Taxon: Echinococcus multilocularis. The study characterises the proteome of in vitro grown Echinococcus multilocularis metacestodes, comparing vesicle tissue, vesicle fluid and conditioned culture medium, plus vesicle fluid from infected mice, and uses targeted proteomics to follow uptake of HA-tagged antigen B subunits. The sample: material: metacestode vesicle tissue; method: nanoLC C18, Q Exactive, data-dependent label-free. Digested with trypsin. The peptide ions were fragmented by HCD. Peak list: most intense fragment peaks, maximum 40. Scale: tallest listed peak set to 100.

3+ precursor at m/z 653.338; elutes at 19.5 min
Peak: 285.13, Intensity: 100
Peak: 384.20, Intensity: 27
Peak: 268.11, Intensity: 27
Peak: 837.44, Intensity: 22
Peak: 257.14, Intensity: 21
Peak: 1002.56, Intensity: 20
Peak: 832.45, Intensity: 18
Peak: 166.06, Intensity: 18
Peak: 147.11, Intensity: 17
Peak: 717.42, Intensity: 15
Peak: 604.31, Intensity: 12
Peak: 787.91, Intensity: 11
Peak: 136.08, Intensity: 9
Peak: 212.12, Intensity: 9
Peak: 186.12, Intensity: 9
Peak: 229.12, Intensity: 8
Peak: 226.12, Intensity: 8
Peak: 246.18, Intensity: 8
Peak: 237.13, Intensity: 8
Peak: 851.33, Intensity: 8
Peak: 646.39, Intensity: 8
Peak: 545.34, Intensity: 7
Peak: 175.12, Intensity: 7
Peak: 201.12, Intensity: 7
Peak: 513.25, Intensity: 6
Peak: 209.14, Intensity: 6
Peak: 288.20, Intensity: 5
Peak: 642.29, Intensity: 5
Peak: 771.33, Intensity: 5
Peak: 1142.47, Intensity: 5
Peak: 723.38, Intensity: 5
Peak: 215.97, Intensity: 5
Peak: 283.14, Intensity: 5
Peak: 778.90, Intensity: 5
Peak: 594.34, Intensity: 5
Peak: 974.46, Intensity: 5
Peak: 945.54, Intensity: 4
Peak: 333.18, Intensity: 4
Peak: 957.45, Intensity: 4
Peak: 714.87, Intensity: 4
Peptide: FHVEEEGKGLDATGNKVK
Certainty: almost certain, 99%
Alternatives: n/a
Modified residues: none
Formula: C85H136N24O29
Matched intensity: 75%
Cleavages seen: 14 of 17
Residues whose order the peaks leave open: G7-K8, G14-K16
Peak labels:
- 147.11: y1
- 246.18: y2
- 545.34: y5
- 646.39: y6
- 717.42: y7
- 832.45: y8
- 945.54: y9
- 1002.56: y10
- 594.34: y12 2+
- 723.38: y14 2+
- 787.91: y15 2+
- 837.44: y16 2+
- 604.31: y17 3+
- 285.13: b2
- 384.20: b3
- 513.25: b4
- 642.29: b5
- 771.33: b6
- 714.87: y14-NH3 2+
- 778.90: y15-H2O 2+
- 257.14: a2
- 186.12: int GK
- 201.12: int VE-CO
- 209.14: int HV-CO
- 229.12: int VE
- 237.13: int HV